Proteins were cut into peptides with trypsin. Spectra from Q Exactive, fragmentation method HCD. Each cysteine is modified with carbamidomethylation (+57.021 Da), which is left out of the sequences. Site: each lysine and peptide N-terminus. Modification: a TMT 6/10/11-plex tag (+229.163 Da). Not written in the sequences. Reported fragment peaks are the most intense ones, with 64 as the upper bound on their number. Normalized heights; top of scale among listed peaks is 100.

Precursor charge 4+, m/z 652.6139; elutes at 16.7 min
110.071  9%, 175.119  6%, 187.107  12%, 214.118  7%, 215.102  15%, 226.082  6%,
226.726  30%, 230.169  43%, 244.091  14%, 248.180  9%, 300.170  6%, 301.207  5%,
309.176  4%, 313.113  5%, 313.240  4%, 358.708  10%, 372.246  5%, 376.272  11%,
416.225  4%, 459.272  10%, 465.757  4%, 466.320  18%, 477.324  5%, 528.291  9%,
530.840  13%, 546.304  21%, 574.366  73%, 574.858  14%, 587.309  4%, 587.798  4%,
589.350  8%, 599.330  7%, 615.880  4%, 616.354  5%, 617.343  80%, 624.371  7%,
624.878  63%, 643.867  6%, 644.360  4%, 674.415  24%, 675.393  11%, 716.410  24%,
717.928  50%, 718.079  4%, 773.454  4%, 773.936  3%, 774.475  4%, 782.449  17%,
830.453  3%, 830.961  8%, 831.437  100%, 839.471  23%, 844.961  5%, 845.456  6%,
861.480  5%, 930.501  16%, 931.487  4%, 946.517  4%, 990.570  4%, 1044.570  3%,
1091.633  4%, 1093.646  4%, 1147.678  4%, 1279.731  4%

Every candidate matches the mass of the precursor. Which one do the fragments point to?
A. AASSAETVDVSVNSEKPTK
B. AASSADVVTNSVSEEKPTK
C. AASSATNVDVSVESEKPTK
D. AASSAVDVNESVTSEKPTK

D, peptide AASSAVDVNESVTSEKPTK.

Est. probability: 99%
Fragment ions: 376.272 = y1 | 477.324 = y2 | 574.366 = y3 | 466.320 = y4++ | 530.840 = y5++ | 1147.678 = y6 | 624.878 = y7++ | 674.415 = y8++ | 717.928 = y9++ | 782.449 = y10++ | 839.471 = y11++ | 946.517 = y13++ | 301.207 = b1 | 372.246 = b2 | 459.272 = b3 | 546.304 = b4 | 617.343 = b5 | 716.410 = b6 | 831.437 = b7 | 930.501 = b8 | 1044.570 = b9 | 615.880 = y7-H2O++ | 616.354 = y7-NH3++ | 773.454 = y10-H2O++ | 773.936 = y10-NH3++ | 830.453 = y11-H2O++ | 830.961 = y11-NH3++ | 528.291 = b4-H2O | 599.330 = b5-H2O | 589.350 = a5 | 187.107 = SV internal | 214.118 = VN internal | 215.102 = VD internal | 226.082 = NE-H2O internal | 244.091 = NE internal | 675.393 = TSEK internal | 230.169 = tag ion